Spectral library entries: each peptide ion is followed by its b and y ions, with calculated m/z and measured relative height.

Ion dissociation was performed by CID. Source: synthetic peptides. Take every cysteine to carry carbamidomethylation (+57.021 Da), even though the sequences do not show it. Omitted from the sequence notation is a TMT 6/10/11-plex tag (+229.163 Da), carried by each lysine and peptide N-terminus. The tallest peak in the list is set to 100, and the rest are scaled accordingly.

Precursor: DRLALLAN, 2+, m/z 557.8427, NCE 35
204.098 3 y2
317.182 2 y3
343.213 5 b4^2+
345.197 11 b1
385.748 7 y7^2+
399.755 16 b5^2+
430.266 2 y4
456.297 39 b6^2+
491.816 100 b7^2+
501.303 63 y5
614.387 2 y6
685.419 4 b4
770.488 13 y7
798.503 8 b5
911.588 10 b6
982.625 8 b7

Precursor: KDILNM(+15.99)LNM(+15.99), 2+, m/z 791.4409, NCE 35
280.096 5 y2
393.180 3 y3
464.815 3 b4^2+
521.837 12 b5^2+
540.216 2 y4
587.428 9 b1
595.354 20 b6^2+
651.896 36 b7^2+
654.259 8 y5
702.455 33 b2
708.918 100 b8^2+
767.343 3 y6
815.539 8 b3
880.427 9 y7
928.623 18 b4
995.454 2 y8
1042.666 9 b5
1189.702 5 b6
1302.786 8 b7

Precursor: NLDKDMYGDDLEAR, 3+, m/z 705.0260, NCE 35
246.156 22 y2
302.158 1 y5^2+
344.213 5 b1
359.672 2 y6^2+
375.199 3 y3
457.297 2 b2
465.295 7 b4^2+
488.283 36 y4
522.808 97 b5^2+
572.324 35 b3
588.328 10 b6^2+
603.310 30 y5
669.860 17 b7^2+
718.337 1 y6
755.884 56 b9^2+
771.377 52 y11^2+
775.358 7 y7
813.398 100 b10^2+
828.890 5 y12^2+
869.940 11 b11^2+
885.432 8 y13^2+
934.461 72 b12^2+
938.421 7 y8
969.980 20 b13^2+
1044.609 1 b5
1069.462 30 y9
1184.489 2 y10

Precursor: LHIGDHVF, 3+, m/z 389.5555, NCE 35
166.086 12 y1
240.660 9 b2^2+
259.124 1 y4^2+
265.155 8 y2
297.202 4 b3^2+
325.713 6 b4^2+
343.254 5 b1
344.177 20 y6^2+
383.226 15 b5^2+
451.756 100 b6^2+
480.313 22 b2
501.290 60 b7^2+
517.241 2 y4
574.262 13 y5
687.346 4 y6
765.446 2 b5

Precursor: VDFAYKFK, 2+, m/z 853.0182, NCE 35
329.239 12 b1
376.276 12 y1
444.266 45 b2
522.336 5 y4^2+
523.344 18 y2
557.855 2 y5^2+
591.334 13 b3
631.389 100 y6^2+
662.371 14 b4
665.384 10 b7^2+
688.903 8 y7^2+
825.434 14 b5
880.602 13 y3
1043.665 18 y4
1114.703 12 y5
1182.692 14 b6
1261.771 43 y6
1329.761 11 b7
1376.798 17 y7

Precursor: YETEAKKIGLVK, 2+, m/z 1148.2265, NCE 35
376.276 47 y1
393.234 2 b1
475.344 14 y2
522.276 9 b2
558.399 1 y6^2+
588.428 4 y3
590.834 8 b6^2+
623.324 5 b3
645.450 25 y4
737.028 6 y7^2+
752.366 15 b4
758.534 20 y5
769.463 10 b7^2+
772.547 24 y8^2+
823.404 5 b5
826.005 18 b8^2+
837.068 6 y9^2+
854.516 24 b9^2+
887.592 27 y10^2+
911.058 30 b10^2+
952.113 16 y11^2+
960.592 55 b11^2+
1115.792 100 y6
1180.661 15 b6
1473.050 5 y7
1537.919 14 b7
1544.087 11 y8
1651.003 16 b8
1673.129 2 y9
1708.025 9 b9
1774.177 4 y10
1821.109 14 b10
1903.219 4 y11
1920.177 19 b11

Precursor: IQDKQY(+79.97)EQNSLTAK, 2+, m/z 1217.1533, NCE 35
343.254 2 b1
376.276 21 y1
447.313 17 y2
471.313 10 b2
548.361 29 y3
586.340 100 b3
661.445 16 y4
722.368 3 b7^2+
745.858 2 y10^2+
748.477 20 y5
786.397 4 b8^2+
843.419 11 b9^2+
862.520 18 y6
886.935 3 b10^2+
924.487 90 y11^2+
943.598 26 b4
982.001 6 y12^2+
990.578 40 y7
994.001 10 b12^2+
1029.519 9 b13^2+
1046.030 6 y13^2+
1071.656 30 b5
1119.621 70 y8
1314.686 12 b6
1362.650 15 y9
1443.729 25 b7
1490.709 6 y10
1571.787 16 b8
1685.830 14 b9
1772.862 2 b10
1847.967 72 y11
1885.946 7 b11
1962.994 3 y12
1986.994 1 b12

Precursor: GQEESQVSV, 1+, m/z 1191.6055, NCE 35
415.250 4 b2
544.293 11 b3
673.335 23 b4
760.367 14 b5
777.362 8 y7
888.426 86 b6
987.494 100 b7
1074.526 36 b8

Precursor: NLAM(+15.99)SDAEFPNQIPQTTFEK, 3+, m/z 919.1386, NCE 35
376.276 11 y1
377.221 2 y4^2+
505.318 6 y2
540.300 30 y7^2+
596.842 4 y8^2+
652.387 8 y3
660.872 11 y9^2+
675.370 4 b4
753.434 100 y4
762.402 4 b5
766.420 38 y11^2+
839.954 87 y12^2+
854.482 9 y5
877.429 8 b6
904.475 4 y13^2+
948.466 2 b7
1077.508 13 b8
1079.593 81 y7
1114.541 2 y17^2+
1192.677 6 y8
1224.577 30 b9
1531.832 2 y11
1676.815 8 b13
1678.900 8 y12

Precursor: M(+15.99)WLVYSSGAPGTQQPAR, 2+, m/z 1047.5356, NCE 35
343.209 6 y3
377.206 7 b1
471.267 8 y4
535.273 2 y11^2+
563.285 8 b2
578.789 1 y12^2+
599.326 5 y5
660.321 2 y13^2+
676.369 16 b3
700.374 4 y6
757.395 5 y7
775.437 22 b4
854.448 100 y8
859.436 4 y16^2+
925.485 14 y9
938.501 18 b5
982.506 33 y10
1025.533 16 b6
1069.538 29 y11
1112.565 5 b7
1156.571 51 y12
1169.586 8 b8
1240.623 32 b9
1319.634 80 y13
1337.676 1 b10
1394.698 1 b11
1418.702 39 y14
1495.745 2 b12
1531.786 17 y15
1623.804 2 b13
1717.866 16 y16
1751.862 4 b14
1919.952 2 b16

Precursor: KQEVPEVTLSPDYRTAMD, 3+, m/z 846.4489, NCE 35
294.218 2 b1^2+
358.247 3 b2^2+
422.768 49 b3^2+
472.302 59 b4^2+
484.711 4 y8^2+
520.829 3 b5^2+
528.227 3 y9^2+
584.769 2 y10^2+
585.350 55 b6^2+
587.428 18 b1
593.271 7 y5
634.884 45 b7^2+
684.827 6 y12^2+
685.408 71 b8^2+
715.487 55 b2
741.950 44 b9^2+
749.348 4 y13^2+
756.334 100 y6
785.466 80 b10^2+
797.875 7 y14^2+
871.361 5 y7
891.506 98 b12^2+
911.930 2 y16^2+
943.598 42 b4
968.414 45 y8
973.038 3 b13^2+
975.959 2 y17^2+
1040.651 2 b5
1051.088 2 b14^2+
1055.446 45 y9
1101.612 3 b15^2+
1137.131 5 b16^2+
1168.530 12 y10
1169.693 12 b6
1202.651 1 b17^2+
1268.761 3 b7
1269.578 19 y11
1368.646 7 y12
1369.809 5 b8
1482.893 1 b9
1497.689 2 y13
1569.925 1 b10
1594.742 18 y14
1693.810 1 y15

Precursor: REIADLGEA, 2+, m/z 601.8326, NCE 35
350.221 2 b4^2+
386.271 2 b1
389.203 1 y4
407.735 100 b5^2+
464.277 8 b6^2+
492.787 12 b7^2+
515.314 4 b2
557.309 60 b8^2+
628.398 2 b3
699.435 2 b4
814.462 6 b5
927.546 3 b6
984.568 2 b7

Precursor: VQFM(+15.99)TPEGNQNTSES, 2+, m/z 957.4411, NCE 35
322.124 1 y3
329.239 5 b1
423.172 2 y4
457.297 11 b2
537.215 4 y5
604.366 9 b3
665.274 5 y6
751.401 27 b4
779.317 6 y7
836.338 12 y8
852.449 100 b5
1062.433 58 y10
1078.544 30 b7
1135.566 7 b8
1163.481 18 y11
1249.608 14 b9
1310.516 3 y12
1377.667 20 b10
1457.585 6 y13
1491.710 7 b11
1585.643 4 y14
1592.758 5 b12